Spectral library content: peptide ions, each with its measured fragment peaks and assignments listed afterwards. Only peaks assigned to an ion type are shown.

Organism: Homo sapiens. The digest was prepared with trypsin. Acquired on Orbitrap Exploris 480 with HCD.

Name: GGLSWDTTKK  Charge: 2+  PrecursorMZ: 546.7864
ion 978.52: 4 "y8"
ion 865.44: 100 "y7"
ion 847.43: 9 "y7-H2O"
ion 778.41: 55 "y6"
ion 760.40: 6 "y6-H2O"
ion 592.33: 49 "y5"
ion 489.77: 11 "y8(2+)"
ion 477.30: 27 "y4"
ion 433.22: 27 "y7(2+)"
ion 389.71: 5 "y6(2+)"
ion 389.15: 9 "SWD internal"
ion 376.26: 13 "y3"
ion 315.17: 14 "b4"
ion 302.11: 6 "WD internal"
ion 275.21: 17 "y2"
ion 274.12: 11 "SW internal"
ion 246.12: 19 "SW-CO internal"
ion 230.15: 23 "TK internal"
ion 228.13: 36 "b3"
ion 201.12: 19 "LS internal"
ion 159.09: 23 "imm. W"
ion 147.11: 35 "y1"
ion 130.09: 23 "y1-NH3"
ion 129.10: 76 "y1-H2O"
P(correct): 99%

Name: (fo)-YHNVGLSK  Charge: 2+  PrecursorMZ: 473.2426
ion 712.34: 11 "b6"
ion 617.36: 32 "y6"
ion 599.26: 53 "b5"
ion 581.25: 28 "b5-H2O"
ion 542.24: 28 "b4"
ion 524.23: 11 "b4-H2O"
ion 503.32: 10 "y5"
ion 464.24: 26 "prec-H2O(2+)"
ion 443.17: 45 "b3"
ion 404.25: 23 "y4"
ion 377.71: 29 "y7(2+)"
ion 329.12: 50 "b2"
ion 311.11: 10 "b2-H2O"
ion 301.13: 27 "a2"
ion 271.14: 14 "NVG internal"
ion 234.14: 55 "y2"
ion 216.13: 23 "y2-H2O"
ion 214.12: 12 "NV internal"
ion 147.11: 68 "y1"
ion 136.08: 27 "imm. Y"
ion 130.09: 67 "y1-NH3"
ion 129.10: 100 "y1-H2O"
P(correct): 90%